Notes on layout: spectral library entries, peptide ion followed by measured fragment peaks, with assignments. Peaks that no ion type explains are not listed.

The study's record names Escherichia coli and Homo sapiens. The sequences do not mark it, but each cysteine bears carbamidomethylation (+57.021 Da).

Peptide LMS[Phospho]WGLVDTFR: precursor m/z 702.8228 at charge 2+
104.05   12 "imm M"
120.08   19 "imm F"
159.09   16 "imm W"
175.12   11 "y1"
217.14   37 "a2"
245.13   15 "b2"
314.15   25 "b3-H3PO4"
322.19   8 "y2"
423.23   34 "y3"
531.77   12 "y9-H3PO4^2+"
538.26   37 "y4"
597.29   13 "y10-H3PO4^2+"
637.33   39 "y5"
750.41   32 "y6"
807.43   100 "y7"
993.51   29 "y8"
1062.53   41 "y9-H3PO4"
1193.57   16 "y10-H3PO4"
Chance of being right: 99%

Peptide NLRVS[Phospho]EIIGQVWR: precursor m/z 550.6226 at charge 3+
175.12   12 "y1"
186.09   8 "int. GQ"
200.14   7 "a2"
341.19   7 "b6-H3PO4^2+"
344.17   9 "y2-NH3"
361.20   12 "y2"
384.23   13 "b3"
460.27   16 "y3"
588.33   9 "y4"
645.34   100 "y5"
681.37   55 "b6-H3PO4"
758.43   30 "y6"
779.34   6 "b6"
794.45   29 "b7-H3PO4"
892.43   20 "b7"
Chance of being right: 99%

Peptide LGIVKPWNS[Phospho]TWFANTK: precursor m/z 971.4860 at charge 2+
129.10   62 "y1-H2O"
147.11   9 "y1"
159.09   16 "imm W"
171.11   8 "b2"
228.17   39 "int. VK"
248.16   16 "y2"
270.18   11 "int. GIV"
284.14   7 "int. PW"
284.20   100 "b3"
345.18   7 "y3-NH3"
355.27   36 "a4"
362.20   20 "y3"
383.26   28 "b4"
398.18   9 "int. PWN"
433.24   21 "y4"
511.36   5 "b5"
580.31   21 "y5"
667.32   6 "y11-H3PO4^2+"
716.31   6 "y11^2+"
731.37   14 "y12-H3PO4^2+"
766.39   10 "y6"
780.36   7 "y12^2+"
867.44   10 "y7"
922.50   24 "prec-H3PO4^2+"
923.00   33 "prec-H3PO4^2+ 13C"
936.45   8 "y8-H3PO4"
1050.50   14 "y9-H3PO4"
1236.58   5 "y10-H3PO4"
1333.63   84 "y11-H3PO4"
1413.59   5 "y11-H2O"
1414.59   7 "y11-NH3"
1431.61   36 "y11"
1461.72   8 "y12-H3PO4"
Chance of being right: 95%

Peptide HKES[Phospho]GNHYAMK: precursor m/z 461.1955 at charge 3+
104.05   10 "imm M"
110.07   100 "imm H"
129.10   53 "y1-H2O"
130.09   38 "y1-NH3"
136.08   26 "imm Y"
147.11   38 "y1"
235.11   7 "int. YA"
248.15   7 "b2-H2O"
258.14   4 "int. KE"
266.16   13 "b2"
278.15   18 "y2"
301.13   5 "int. HY"
325.16   13 "y5^2+"
349.19   13 "y3"
377.19   3 "b3-H2O"
386.68   20 "b7-H3PO4^2+"
387.17   17 "b7-H3PO4^2+ 13C"
428.54   29 "prec-H3PO4^3+"
428.87   41 "prec-H3PO4^3+ 13C"
435.66   7 "b7^2+"
468.21   21 "b8-H3PO4^2+"
503.20   7 "int. HYAM"
503.73   28 "b9-H3PO4^2+"
504.22   31 "b9-H3PO4^2+ 13C"
512.25   20 "y4"
517.20   5 "b8^2+"
552.72   6 "b9^2+"
553.22   6 "b9^2+ 13C"
569.25   6 "b10-H3PO4^2+"
569.75   7 "b10-H3PO4^2+ 13C"
573.77   4 "y10-H3PO4^2+"
635.29   7 "b6-H3PO4"
649.31   5 "y5"
Chance of being right: 99%

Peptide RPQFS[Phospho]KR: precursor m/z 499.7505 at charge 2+
84.08   5 "imm K-NH3"
112.09   2 "imm R-NH3"
157.11   3 "y1-H2O"
175.12   16 "y1"
254.16   2 "b2"
303.21   4 "y2"
363.71   2 "b6-H3PO4^2+"
450.76   100 "prec-H3PO4^2+"
512.25   2 "b4-NH3"
598.31   3 "b5-H3PO4"
647.36   2 "y5-H3PO4"
726.40   6 "b6-H3PO4"
744.41   3 "y6-H3PO4"
Chance of being right: 99%